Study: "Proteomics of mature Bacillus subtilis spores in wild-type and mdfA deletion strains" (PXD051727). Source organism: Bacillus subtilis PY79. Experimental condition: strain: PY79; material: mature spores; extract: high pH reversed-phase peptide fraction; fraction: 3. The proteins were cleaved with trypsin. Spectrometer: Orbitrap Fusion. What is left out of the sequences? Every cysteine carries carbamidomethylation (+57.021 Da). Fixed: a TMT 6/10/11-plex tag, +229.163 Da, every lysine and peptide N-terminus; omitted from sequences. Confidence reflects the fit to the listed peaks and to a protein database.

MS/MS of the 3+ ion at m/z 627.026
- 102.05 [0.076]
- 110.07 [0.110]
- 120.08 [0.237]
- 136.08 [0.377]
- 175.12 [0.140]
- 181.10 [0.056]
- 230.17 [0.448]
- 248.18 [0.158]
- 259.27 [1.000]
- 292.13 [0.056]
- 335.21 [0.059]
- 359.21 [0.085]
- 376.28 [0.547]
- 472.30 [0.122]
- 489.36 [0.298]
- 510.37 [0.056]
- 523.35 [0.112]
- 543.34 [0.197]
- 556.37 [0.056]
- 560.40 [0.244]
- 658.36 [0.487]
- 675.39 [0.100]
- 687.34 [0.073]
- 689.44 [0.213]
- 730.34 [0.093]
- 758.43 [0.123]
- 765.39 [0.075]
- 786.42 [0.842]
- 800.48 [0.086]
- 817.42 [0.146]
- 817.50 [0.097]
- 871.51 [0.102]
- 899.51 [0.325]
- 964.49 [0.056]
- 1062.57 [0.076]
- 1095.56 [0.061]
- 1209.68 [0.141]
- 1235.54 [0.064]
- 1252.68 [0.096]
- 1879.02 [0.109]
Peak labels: 376.28 = y1 +K; 489.36 = y2 +L; 560.40 = y3 +A; 689.44 = y4 +E; 817.50 = y5 +Q; 359.21 = b1 +E; 472.30 = b2 +L; 543.34 = b3 +A; 658.36 = b4 +N(+0.98); 786.42 = b5 +Q; 899.51 = b6 +I; 1062.57 = b7 +Y; 800.48 = y5-NH3; 758.43 = a5; 871.51 = a6; 292.13 = int. YQ; 102.05 = imm. E; 136.08 = imm. Y; 230.17 = cleaved tag
Candidate sequences:
  ELAN(+0.98)QIYQEALK - 99%
Modified residues: deamidation on N4
Formula: C79[13C]8H141N17[15N]2O26
Monoisotopic mass: 1878.0504 Da
Matched intensity: 62%
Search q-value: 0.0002
From protein: DEAD-box ATP-dependent RNA helicase CshB (cshB, P54475)
Protein positions: 83-94
Measured neutral mass: 1878.056 Da
Order taken from the database: none